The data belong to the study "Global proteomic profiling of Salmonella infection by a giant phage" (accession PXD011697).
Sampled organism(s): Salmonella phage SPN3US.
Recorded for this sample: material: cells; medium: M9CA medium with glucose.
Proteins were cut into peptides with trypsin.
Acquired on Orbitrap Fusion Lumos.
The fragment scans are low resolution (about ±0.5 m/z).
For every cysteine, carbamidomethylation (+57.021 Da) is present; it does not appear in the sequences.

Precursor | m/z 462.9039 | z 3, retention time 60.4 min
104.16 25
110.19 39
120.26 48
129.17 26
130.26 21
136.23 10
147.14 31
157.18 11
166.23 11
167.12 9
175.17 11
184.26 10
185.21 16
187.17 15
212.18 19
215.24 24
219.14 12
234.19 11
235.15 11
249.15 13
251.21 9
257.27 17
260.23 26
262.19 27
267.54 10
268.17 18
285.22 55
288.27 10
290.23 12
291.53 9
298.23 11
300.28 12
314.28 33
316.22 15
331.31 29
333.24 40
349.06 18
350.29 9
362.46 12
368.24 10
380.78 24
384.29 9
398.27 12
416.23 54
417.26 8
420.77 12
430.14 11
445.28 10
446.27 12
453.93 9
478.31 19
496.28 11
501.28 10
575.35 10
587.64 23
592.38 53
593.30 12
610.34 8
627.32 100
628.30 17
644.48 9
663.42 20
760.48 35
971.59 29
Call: MFHPNPANFALK
P(correct): 99%
Alternatives: none found
Formula: C65H95N17O15S; Mass error: -1.1 ppm; Bond coverage: 9 of 11; Protein's organism: Salmonella phage; Precursor neutral mass: 1385.690 Da; Residues whose order the peaks leave open: M1-H3
Fragment annotation: 147.14 -> y1 | 260.23 -> y2 | 331.31 -> y3 | 166.23 -> y3(2+) | 478.31 -> y4 | 592.38 -> y5 | 663.42 -> y6 | 760.48 -> y7 | 380.78 -> y7(2+) | 971.59 -> y9 | 416.23 -> b3 | 257.27 -> b4(2+) | 627.32 -> b5 | 129.17 -> y1-H2O | 575.35 -> y5-NH3 | 446.27 -> b8-H2O(2+) | 251.21 -> a2 | 314.28 -> b5(2+) or y3-NH3 | 398.27 -> b7(2+) or b3-H2O | 110.19 -> imm H | 120.26 -> imm F | 417.26 -> b3 isotope | 593.30 -> y5 isotope